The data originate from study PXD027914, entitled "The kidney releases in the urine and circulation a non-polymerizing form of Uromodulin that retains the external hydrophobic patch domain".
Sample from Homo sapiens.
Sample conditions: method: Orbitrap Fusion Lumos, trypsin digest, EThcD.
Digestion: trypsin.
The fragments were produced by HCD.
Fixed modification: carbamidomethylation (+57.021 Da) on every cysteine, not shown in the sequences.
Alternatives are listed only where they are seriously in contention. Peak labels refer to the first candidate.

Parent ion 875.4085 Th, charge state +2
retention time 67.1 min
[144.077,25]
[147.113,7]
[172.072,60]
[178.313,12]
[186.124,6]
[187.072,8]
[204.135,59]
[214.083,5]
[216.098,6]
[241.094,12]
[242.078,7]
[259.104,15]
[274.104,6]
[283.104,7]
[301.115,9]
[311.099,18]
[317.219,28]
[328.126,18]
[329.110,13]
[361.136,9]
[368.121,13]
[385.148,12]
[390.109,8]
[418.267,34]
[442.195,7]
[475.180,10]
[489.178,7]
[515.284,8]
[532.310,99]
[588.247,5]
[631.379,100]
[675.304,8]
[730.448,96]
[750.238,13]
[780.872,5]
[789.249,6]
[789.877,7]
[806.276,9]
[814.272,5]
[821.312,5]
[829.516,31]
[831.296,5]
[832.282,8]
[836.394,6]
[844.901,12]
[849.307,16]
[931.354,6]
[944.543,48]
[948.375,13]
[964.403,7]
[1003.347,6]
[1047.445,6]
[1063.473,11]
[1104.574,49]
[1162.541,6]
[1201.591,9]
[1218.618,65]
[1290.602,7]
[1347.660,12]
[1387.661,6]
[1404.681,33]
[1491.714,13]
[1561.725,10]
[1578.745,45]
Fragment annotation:
  147.113 y1 +K
  204.135 y2 +G
  317.219 y3 +L
  418.267 y4 +T
  532.310 y5 +N
  631.379 y6 +V
  730.448 y7 +V
  829.516 y8 +V
  944.543 y9 +D
  1104.574 y10 +C
  1218.618 y11 +N
  1347.660 y12 +E
  1404.681 y13 +G
  1491.714 y14 +S
  1578.745 y15 +S
  789.877 y15²⁺
  172.072 b1 +(carb)-Q
  259.104 b2 +S
  806.276 b7
  186.124 y2-H2O
  515.284 y5-NH3
  1201.591 y11-NH3
  1387.661 y13-NH3
  1561.725 y15-NH3
  780.872 y15-H2O²⁺
  241.094 b2-H2O
  242.078 b2-NH3
  328.126 b3-H2O
  329.110 b3-NH3
  385.148 b4-H2O
  789.249 b7-NH3
  1003.347 b9-NH3
  144.077 a1
  187.072 int GE
  216.098 int NT
  274.104 int SGE
  283.104 int GEN-H2O
  301.115 int GEN
  361.136 int SSGE
  390.109 int NCD
  489.178 int NCDV
ID: (carb)-QSSGENCDVVVNTLGK (favoured)